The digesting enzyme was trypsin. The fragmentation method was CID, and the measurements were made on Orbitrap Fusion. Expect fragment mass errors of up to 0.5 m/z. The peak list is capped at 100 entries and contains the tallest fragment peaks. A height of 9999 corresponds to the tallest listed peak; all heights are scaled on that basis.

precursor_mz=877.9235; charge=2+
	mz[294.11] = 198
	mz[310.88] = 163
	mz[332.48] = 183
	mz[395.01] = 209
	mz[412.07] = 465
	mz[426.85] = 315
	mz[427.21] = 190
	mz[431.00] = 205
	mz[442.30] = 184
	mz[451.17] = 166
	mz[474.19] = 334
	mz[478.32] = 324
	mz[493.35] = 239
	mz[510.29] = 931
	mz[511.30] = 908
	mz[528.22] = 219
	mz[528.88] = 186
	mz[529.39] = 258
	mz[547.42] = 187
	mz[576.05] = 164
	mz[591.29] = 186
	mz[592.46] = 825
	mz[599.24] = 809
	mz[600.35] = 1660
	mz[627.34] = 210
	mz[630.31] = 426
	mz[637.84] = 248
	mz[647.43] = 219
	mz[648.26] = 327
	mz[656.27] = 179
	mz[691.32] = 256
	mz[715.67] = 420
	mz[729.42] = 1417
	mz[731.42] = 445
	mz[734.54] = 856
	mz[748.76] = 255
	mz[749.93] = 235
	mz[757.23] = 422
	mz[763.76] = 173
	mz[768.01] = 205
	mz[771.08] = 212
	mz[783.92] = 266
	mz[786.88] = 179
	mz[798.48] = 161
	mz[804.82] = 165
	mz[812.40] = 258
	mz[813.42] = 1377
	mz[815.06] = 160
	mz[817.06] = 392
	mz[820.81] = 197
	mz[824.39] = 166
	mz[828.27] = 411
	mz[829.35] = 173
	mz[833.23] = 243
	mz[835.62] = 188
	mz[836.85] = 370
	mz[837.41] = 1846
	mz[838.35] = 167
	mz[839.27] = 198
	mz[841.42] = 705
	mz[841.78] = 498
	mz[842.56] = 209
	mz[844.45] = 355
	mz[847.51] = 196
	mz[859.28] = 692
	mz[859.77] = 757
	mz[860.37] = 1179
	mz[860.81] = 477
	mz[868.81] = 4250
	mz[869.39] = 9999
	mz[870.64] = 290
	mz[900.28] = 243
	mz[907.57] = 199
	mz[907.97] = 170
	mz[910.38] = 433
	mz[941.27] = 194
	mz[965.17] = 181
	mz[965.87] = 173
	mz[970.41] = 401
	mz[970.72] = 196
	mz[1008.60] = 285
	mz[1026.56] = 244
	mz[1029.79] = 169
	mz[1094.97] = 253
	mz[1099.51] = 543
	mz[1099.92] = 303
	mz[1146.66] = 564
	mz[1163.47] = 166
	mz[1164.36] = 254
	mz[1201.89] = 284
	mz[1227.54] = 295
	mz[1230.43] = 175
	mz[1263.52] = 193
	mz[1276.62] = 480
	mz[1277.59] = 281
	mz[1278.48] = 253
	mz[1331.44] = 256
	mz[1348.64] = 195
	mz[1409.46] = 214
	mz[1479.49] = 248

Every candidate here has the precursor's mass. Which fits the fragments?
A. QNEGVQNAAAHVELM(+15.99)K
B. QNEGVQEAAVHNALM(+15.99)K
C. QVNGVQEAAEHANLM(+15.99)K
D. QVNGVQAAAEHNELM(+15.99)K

Choose B, QNEGVQEAAVHNALM(+15.99)K.

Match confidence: secure
Peak identities: [(412.07, "b4-17"), (478.32, "y4"), (510.29, "b5-18"), (528.22, "b5"), (592.46, "y5"), (729.42, "y6"), (869.39, "p-18^2+"), (910.38, "b9-17"), (970.41, "y9"), (1008.60, "b10-18"), (1026.56, "b10"), (1099.51, "y10"), (1146.66, "b11-17"), (1227.54, "y11")]